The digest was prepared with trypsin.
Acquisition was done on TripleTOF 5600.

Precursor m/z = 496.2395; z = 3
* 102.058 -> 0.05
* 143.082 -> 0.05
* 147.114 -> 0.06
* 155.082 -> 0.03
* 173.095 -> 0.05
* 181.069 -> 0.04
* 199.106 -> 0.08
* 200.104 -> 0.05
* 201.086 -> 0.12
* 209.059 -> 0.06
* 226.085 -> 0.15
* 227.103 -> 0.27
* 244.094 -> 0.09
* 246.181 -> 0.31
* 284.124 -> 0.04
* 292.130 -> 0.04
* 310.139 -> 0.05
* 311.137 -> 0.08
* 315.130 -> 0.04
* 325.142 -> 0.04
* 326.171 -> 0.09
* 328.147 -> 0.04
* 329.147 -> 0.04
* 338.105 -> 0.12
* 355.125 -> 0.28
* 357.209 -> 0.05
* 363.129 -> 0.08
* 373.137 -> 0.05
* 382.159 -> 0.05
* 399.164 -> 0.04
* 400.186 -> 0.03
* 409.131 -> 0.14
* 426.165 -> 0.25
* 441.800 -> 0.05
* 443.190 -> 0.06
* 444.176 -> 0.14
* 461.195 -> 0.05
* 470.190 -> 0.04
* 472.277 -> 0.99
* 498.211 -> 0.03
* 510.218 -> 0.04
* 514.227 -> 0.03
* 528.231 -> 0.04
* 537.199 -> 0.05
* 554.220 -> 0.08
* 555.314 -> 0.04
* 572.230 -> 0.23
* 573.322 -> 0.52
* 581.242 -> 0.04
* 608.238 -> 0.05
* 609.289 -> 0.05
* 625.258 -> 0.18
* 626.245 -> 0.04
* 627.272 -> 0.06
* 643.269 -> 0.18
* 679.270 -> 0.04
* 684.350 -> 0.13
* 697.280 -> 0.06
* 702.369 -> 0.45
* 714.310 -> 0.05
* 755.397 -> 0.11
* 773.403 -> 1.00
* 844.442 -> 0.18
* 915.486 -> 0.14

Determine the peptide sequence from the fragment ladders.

The neutral mass of the precursor (m/z 496.2395, 3+) is 1485.697 Da.

Reading from the C-terminal end, the y series starts at water plus a proton (19.018):
y1 147.114: +128.096 = K
y2 246.181: +99.067 = V
y4 472.277: +226.096 = tentatively E + P, order unknown
y5 573.322: +101.045 = T
y6 702.369: +129.047 = E
y7 773.403: +71.034 = A
y8 844.442: +71.039 = A
y9 915.486: +71.044 = A
MH+ - last y ion: 571.22 = a gap that this step does not resolve

b series read N-terminus first; origin at a proton (1.007):
b2 244.094: +243.087 = tentatively D + Q, or E + N, or G + W, order unknown
b3 373.137: +129.043 = E
b4 444.176: +71.039 = A
b5 572.230: +128.054 = Q
b6 643.269: +71.039 = A
b7 714.310: +71.041 = A

Partial sequence: (243.087 Da)EAQAAAET(226.096 Da)VK.

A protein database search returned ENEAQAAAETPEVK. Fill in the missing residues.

- EN: calculated 243.086, observed 243.087
- PE: calculated 226.095, observed 226.096
The whole peptide comes to 1485.695 Da, against 1485.697 measured.

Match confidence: 0.99
Assignments: 147.11 y1, 246.18 y2, 472.28 y4, 573.32 y5, 702.37 y6, 773.40 y7, 844.44 y8, 915.49 y9, 244.09 b2, 373.14 b3, 444.18 b4, 572.23 b5, 643.27 b6, 714.31 b7, 357.21 y3-H2O, 555.31 y5-H2O, 684.35 y6-H2O, 755.40 y7-H2O, 226.09 b2-H2O, 355.13 b3-H2O, 426.17 b4-H2O, 554.22 b5-H2O, 625.26 b6-H2O, 626.25 b6-NH3, 697.28 b7-NH3, 143.08 internal AA, 200.10 internal AQ, 201.09 internal EA, 227.10 internal PE, 311.14 internal EAQ-H2O, 315.13 internal NEA, 326.17 internal PEV, 329.15 internal EAQ, 400.19 internal EAQA, 443.19 internal NEAQ